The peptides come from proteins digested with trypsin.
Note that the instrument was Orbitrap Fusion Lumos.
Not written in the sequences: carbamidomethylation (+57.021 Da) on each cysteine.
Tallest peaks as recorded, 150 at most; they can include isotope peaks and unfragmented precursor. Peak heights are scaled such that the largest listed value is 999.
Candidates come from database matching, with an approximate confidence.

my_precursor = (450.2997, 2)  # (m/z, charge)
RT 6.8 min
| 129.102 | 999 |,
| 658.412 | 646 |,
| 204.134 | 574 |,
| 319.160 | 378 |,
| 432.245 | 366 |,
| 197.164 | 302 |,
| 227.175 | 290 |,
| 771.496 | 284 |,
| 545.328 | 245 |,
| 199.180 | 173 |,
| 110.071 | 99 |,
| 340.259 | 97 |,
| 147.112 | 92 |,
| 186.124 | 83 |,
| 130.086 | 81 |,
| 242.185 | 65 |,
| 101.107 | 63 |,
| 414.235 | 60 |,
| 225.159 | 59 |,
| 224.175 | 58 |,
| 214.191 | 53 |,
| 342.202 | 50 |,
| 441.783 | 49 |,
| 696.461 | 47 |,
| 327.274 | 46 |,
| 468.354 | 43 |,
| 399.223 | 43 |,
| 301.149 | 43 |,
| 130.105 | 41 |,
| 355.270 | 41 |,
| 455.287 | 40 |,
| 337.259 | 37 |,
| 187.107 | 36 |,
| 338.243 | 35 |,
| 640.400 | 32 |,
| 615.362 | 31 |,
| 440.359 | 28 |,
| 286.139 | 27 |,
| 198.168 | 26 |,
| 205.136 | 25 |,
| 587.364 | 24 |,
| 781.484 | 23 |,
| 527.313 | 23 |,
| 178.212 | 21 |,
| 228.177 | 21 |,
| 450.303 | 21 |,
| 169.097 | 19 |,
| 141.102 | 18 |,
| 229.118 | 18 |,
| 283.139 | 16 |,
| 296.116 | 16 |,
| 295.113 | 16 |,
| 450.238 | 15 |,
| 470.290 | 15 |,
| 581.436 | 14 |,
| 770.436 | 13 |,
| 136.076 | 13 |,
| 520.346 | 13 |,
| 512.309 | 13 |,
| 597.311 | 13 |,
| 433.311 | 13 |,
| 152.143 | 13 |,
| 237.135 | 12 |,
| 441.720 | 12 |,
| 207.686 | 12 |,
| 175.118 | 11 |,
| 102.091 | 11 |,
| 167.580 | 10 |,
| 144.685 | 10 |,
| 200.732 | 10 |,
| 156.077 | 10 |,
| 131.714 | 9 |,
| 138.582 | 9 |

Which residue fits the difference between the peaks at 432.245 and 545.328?
With a residue mass of 113.084, leucine or isoleucine (L/I) matches the gap of 113.083.

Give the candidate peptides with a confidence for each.
- IIKLLDGK (almost certain)

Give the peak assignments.
y1 147.112
y2 204.134
y3 319.160
y4 432.245
y5 545.328
b2 227.175
b3 355.270
b4 468.354
b5 581.436
b6 696.461
y1-H2O 129.102
y1-NH3 130.086
y2-H2O 186.124
y2-NH3 187.107
y3-H2O 301.149
y4-H2O 414.235
y5-H2O 527.313
b3-H2O 337.259
b3-NH3 338.243
a2 199.180
a3 327.274
a4 440.359
parent-NH3++ 441.783
IK-CO internal 214.191
LD internal 229.118
IK internal 242.185
LDG internal 286.139
LLD internal 342.202
LLDG internal 399.223
immonium K 101.107
y1-H2O 13C 130.105
y2 13C 205.136
b2 13C 228.177

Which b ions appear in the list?
b2, b3, b4, b5 and b6.

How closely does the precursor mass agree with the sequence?
The calculated m/z equals 450.2999; accordingly, the error equals -0.3 ppm.

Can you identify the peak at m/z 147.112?
Identity of m/z 147.112: y1 - the last residue (K), charge 1+.

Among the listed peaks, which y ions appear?
y1, y2, y3, y4 and y5.